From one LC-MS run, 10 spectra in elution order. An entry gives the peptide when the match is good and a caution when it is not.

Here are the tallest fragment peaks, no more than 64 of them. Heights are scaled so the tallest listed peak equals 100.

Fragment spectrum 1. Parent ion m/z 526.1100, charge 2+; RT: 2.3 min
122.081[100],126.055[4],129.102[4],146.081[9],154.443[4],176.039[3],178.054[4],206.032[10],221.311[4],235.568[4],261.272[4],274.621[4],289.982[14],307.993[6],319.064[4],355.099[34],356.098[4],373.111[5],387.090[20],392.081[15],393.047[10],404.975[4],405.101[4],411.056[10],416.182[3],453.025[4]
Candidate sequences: unknown

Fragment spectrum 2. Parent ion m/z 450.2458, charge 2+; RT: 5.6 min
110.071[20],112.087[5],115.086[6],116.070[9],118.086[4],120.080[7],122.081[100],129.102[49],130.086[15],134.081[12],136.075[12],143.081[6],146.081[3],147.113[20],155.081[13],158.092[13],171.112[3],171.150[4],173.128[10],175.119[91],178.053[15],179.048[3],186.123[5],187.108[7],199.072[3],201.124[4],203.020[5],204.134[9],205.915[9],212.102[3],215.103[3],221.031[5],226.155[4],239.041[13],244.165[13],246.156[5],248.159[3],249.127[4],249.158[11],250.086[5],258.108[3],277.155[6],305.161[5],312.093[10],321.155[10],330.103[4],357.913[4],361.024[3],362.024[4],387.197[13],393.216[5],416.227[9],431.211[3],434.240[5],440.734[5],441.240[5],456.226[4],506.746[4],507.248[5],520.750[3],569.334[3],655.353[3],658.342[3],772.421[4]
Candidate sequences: no reliable match

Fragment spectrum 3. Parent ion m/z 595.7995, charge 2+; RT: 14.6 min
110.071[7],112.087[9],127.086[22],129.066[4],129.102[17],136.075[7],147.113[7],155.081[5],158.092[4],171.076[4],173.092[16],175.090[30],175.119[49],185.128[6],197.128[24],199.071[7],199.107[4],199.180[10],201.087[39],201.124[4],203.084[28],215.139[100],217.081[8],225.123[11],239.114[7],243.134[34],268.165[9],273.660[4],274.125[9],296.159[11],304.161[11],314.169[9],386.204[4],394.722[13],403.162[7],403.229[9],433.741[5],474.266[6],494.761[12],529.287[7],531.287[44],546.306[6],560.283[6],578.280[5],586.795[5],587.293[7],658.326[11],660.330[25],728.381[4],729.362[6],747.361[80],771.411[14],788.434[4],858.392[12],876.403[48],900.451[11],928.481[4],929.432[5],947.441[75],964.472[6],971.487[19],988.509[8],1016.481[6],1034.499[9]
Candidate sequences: {"AMAELENTRR": 0.90}
Mods: none; Formula: C47H83N17O17S; Error: -2.4 ppm; Residues the ladder does not order: L5-E6, N7-R9
Annotated peaks: 175.119 y1 | 175.090 a2 | 203.084 b2 | 971.487 y8-NH3 | 771.411 y6-NH3 | 394.722 y6^2 | 494.761 y8^2 | 296.159 internal-AEL-H2O | 658.326 y5-NH3 | 900.451 y7-NH3 | 314.169 internal-AEL | 112.087 imm R-NH3 | 274.125 b3 | 988.509 y8 | 587.293 parent-NH3^2 | 529.287 y4-NH3 | 403.162 b4 | 546.306 y4 | 1016.481 b9 | 560.283 y9^2 | 586.795 parent-H2O^2 | 788.434 y6 | 158.092 y1-NH3 | 386.204 y6-NH3^2

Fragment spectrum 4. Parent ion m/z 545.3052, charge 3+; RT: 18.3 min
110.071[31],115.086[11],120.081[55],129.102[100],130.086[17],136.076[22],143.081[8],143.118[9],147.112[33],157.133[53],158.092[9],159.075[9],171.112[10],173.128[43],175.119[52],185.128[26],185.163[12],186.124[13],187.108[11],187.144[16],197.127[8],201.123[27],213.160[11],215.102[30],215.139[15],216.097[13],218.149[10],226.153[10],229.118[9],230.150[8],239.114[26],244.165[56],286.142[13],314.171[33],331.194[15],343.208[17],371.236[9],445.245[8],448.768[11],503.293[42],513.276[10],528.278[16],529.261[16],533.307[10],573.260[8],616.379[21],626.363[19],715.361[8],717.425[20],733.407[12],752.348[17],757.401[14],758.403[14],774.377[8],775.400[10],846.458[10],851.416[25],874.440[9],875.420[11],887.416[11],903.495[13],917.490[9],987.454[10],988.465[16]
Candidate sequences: {"FTRKPTGETLSIQR": 0.90}
Mods: none; Formula: C71H120N22O22; Error: -0.6 ppm; Residues the ladder does not order: F1-T6, S11-Q13
Annotated peaks: 120.081 imm F | 175.119 y1 | 503.293 y4 | 616.379 y5 | 717.425 y6 | 903.495 y8 | 846.458 y7 | 158.092 y1-NH3 | 917.490 b8

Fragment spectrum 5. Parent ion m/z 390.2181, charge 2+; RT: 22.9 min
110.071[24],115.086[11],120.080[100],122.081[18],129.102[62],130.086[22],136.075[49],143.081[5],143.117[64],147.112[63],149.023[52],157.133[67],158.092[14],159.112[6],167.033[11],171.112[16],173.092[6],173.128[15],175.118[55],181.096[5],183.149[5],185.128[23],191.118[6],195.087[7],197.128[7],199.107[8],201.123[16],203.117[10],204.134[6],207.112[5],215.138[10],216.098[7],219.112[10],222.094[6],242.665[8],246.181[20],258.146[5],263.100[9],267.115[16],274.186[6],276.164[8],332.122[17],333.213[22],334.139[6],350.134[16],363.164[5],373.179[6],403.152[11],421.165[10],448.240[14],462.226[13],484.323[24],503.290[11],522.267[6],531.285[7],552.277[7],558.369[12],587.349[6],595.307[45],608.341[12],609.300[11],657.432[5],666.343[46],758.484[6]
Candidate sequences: {"LAFDSVK": 0.95}
Mods: none; Formula: C36H58N8O11; Error: -1.1 ppm; Residues the ladder does not order: none
Annotated peaks: 120.080 imm F | 157.133 a2 | 147.112 y1 | 129.102 y1-H2O | 666.343 y6 | 595.307 y5 | 185.128 b2 | 130.086 y1-NH3 | 333.213 y3 | 246.181 y2 | 332.122 internal-FDS-H2O | 350.134 internal-FDS | 448.240 y4 | 334.139 internal-AFD

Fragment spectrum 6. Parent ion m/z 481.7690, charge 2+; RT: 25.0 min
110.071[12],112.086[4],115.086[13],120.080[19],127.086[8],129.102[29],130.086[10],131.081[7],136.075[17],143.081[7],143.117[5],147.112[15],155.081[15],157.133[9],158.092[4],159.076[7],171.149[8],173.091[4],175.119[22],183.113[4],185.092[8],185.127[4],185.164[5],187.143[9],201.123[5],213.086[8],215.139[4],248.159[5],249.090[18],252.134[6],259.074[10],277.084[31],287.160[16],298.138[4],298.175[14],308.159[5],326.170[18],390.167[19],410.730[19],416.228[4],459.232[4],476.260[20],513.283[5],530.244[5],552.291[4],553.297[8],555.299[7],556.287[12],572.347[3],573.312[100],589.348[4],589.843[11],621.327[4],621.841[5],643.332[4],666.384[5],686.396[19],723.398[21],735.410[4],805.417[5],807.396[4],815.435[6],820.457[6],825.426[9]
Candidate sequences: {"AAPGLTGFTK": 0.95}
Mods: none; Formula: C44H71N11O13; Error: +0.2 ppm; Residues the ladder does not order: T6-F8
Annotated peaks: 129.102 y1-H2O | 723.398 y7 | 410.730 y8^2 | 120.080 imm F | 147.112 y1 | 115.086 a2 | 130.086 y1-NH3 | 553.297 y5 | 143.081 b2 | 820.457 y8 | 666.384 y6 | 248.159 y2

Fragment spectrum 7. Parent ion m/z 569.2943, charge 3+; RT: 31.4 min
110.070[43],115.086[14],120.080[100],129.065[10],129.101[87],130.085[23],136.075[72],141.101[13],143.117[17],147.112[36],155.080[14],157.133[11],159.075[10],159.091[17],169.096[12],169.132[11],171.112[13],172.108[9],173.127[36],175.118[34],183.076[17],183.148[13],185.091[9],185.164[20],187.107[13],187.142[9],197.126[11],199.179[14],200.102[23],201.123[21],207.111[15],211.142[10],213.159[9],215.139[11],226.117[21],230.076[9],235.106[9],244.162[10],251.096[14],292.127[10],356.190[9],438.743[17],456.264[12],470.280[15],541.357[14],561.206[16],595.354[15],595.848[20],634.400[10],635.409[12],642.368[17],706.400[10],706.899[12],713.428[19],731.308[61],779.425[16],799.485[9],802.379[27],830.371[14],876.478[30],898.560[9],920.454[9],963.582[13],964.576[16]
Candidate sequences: {"RC[Carbamidomethyl]DEIGVPSTTLMVK": 0.80}
Annotated peaks: 129.101 y1-H2O | 731.308 b6 | 147.112 y1 | 876.478 y8 | 802.379 a7 | 130.085 y1-NH3 | 438.743 y8^2 | 779.425 y7 | 561.206 b4 | 830.371 b7 | 159.075 b2^2

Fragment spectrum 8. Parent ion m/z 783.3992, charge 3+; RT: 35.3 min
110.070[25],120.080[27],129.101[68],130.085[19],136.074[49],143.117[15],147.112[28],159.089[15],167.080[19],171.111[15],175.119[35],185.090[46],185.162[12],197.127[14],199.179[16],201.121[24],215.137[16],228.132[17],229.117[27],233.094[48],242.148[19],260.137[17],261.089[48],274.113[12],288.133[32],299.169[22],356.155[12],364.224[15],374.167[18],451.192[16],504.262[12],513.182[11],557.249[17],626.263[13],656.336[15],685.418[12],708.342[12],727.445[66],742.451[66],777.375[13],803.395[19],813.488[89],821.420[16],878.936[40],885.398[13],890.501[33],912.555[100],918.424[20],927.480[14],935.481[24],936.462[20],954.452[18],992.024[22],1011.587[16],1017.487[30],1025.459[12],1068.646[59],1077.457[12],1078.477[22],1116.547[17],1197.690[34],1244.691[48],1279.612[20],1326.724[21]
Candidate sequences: no peptide assigned

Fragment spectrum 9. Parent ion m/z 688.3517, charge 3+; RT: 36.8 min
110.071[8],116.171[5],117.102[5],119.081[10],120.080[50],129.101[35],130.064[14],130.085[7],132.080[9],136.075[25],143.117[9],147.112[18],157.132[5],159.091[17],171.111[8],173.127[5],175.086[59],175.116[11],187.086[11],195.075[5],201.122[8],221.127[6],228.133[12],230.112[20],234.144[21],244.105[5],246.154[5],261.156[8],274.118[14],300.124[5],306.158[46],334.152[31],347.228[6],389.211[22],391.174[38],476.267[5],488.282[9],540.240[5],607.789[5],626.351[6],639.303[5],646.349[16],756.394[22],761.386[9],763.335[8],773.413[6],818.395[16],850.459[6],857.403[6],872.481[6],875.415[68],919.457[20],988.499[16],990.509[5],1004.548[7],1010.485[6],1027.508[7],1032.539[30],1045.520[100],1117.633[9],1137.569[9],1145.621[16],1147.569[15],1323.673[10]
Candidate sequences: no confident match

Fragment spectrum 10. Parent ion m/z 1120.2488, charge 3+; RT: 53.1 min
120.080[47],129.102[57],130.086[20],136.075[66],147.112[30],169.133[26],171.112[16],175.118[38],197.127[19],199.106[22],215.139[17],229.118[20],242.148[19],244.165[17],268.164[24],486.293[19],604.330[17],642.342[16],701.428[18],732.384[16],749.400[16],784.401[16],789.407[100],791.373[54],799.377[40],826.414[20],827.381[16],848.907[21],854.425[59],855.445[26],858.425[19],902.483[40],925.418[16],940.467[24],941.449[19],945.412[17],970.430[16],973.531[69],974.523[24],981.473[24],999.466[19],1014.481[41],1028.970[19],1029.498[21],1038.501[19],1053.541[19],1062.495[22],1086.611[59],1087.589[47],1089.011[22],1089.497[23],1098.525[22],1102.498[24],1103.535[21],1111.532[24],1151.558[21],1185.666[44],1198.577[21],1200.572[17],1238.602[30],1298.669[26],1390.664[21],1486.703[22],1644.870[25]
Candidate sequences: {"LDESGRPVPTGEFETVSADSVVLALGQETNLK": 0.90}
Mods: none; Formula: C145H236N38O53; Error: +9.1 ppm; Residues the ladder does not order: L1-D2, E3-V8, P9-E12, F13-V16, S17-V21, E28-L31
Annotated peaks: 789.407 y7 | 973.531 y9 | 1086.611 y10 | 854.425 b8 | 129.102 y1-H2O | 120.080 imm F | 1185.666 y11 | 799.377 b15-H2O^2 | 902.483 y8 | 1238.602 b12 | 147.112 y1 | 1644.870 y16 | 848.907 b16-H2O^2 | 130.086 y1-NH3 | 229.118 b2 | 1028.970 b20-H2O^2 | 242.148 internal-ALG | 604.330 y5 | 732.384 y6

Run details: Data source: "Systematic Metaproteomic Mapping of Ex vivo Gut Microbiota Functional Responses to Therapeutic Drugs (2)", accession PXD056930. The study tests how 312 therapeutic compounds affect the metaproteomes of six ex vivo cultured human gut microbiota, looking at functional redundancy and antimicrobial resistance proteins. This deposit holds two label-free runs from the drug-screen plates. Ex vivo fecal microbiota cultured with drugs; proteins trypsin-digested; label-free nanoLC-MS/MS on C18 tip column, 1 h gradient, Orbitrap Exploris 480, DDA top-15 HCD. Experimental condition: organism: human gut metagenome; material: feces (ex vivo cultured gut microbiota). Proteins were cut into peptides with trypsin. Instrument: Orbitrap Exploris 480, HCD.